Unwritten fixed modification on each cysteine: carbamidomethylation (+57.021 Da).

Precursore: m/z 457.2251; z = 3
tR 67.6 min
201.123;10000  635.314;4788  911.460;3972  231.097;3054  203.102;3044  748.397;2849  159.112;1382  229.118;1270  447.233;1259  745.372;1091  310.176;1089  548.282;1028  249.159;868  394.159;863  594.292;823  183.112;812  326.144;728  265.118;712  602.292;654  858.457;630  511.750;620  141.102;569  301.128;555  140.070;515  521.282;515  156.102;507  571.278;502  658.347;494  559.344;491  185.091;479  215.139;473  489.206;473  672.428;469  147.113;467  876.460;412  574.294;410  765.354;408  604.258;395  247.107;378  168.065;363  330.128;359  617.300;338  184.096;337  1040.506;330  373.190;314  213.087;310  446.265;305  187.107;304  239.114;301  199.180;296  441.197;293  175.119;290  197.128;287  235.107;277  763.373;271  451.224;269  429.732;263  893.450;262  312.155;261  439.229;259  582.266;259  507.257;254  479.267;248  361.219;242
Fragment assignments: 147.113 is y1 | 310.176 is y2 | 447.233 is y3 | 548.282 is y4 | 635.314 is y5 | 748.397 is y6 | 911.460 is y7 | 1040.506 is y8 | 571.278 is y9 2+ | 229.118 is b2 | 617.300 is y5-H2O | 893.450 is y7-H2O | 511.750 is y8-H2O 2+ | 312.155 is b3-H2O | 441.197 is b4-H2O | 604.258 is b5-H2O | 201.123 is a2 | 451.224 is prec-H2O 3+ | 197.128 is internal LT-H2O | 203.102 is internal TE-CO | 213.087 is internal TE-H2O | 215.139 is internal LT | 231.097 is internal TE | 239.114 is internal TH | 301.128 is internal HY | 326.144 is internal STH | 394.159 is internal TEY | 439.229 is internal LSTH | 489.206 is internal STHY
Proposed peptide: DLTEYLSTHYK
Est. probability: 99%
Mods: none | Calculated mass: 1368.6561 Da | Precursor error: -2.0 ppm | Explained intensity: 70% | Protein match: Cytochrome b-c1 complex subunit 1, mitochondrial (UQCRC1, P31930) | Location: 215-225 | Protein's organism: Homo sapiens

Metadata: The sample derives from Homo sapiens. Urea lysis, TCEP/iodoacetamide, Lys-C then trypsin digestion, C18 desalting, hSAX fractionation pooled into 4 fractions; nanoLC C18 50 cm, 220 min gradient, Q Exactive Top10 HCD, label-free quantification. Peptides were fragmented with HCD.